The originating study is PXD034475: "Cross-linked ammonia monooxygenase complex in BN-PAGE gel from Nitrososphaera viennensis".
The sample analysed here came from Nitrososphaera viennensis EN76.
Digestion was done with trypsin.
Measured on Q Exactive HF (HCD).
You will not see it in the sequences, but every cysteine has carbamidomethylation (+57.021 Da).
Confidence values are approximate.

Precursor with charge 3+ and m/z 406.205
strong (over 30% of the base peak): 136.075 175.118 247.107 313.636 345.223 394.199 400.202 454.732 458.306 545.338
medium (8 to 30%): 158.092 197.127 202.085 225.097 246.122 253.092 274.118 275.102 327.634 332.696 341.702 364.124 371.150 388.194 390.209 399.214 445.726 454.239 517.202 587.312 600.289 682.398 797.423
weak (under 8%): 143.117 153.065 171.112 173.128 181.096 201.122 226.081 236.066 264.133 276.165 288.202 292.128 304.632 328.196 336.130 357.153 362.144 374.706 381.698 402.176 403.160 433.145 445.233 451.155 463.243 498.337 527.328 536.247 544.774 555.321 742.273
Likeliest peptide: QYQDHSIGIR
P(correct): 0.99
Modifications: none
Molecular formula: C52H81N17O17
Monoisotopic mass: 1215.5996 Da
Bonds covered: 9 of 9
Protein match: succinate dehydrogenase (sdhB, A0A060HCL0)
Residues: 68-77
Measured neutral mass: 1215.593 Da
Stretches of unproven order: none
Ions assigned:
545.34,y5
136.08,immonium Y
345.22,y3
454.73,y8-NH3^2+
400.20,precursor-H2O^3+
458.31,y4
175.12,y1
454.24,y8-H2O^2+
399.21,y7^2+
341.70,y6^2+
327.63,b5-H2O^2+
390.21,y7-H2O^2+
517.20,b4-H2O
682.40,y6
253.09,internal-DH
275.10,b2-NH3
158.09,y1-NH3
371.15,b6-H2O^2+
797.42,y7
225.10,internal-HS
274.12,b2-H2O
332.70,y6-H2O^2+
264.13,a2
143.12,internal-IG-CO
463.24,y8^2+
328.20,y3-NH3
173.13,internal-SI-CO
544.77,y9^2+
288.20,y2
292.13,b2
201.12,internal-SI
742.27,b6-NH3
402.18,b3-H2O
171.11,internal-IG
527.33,y5-H2O
403.16,b3-NH3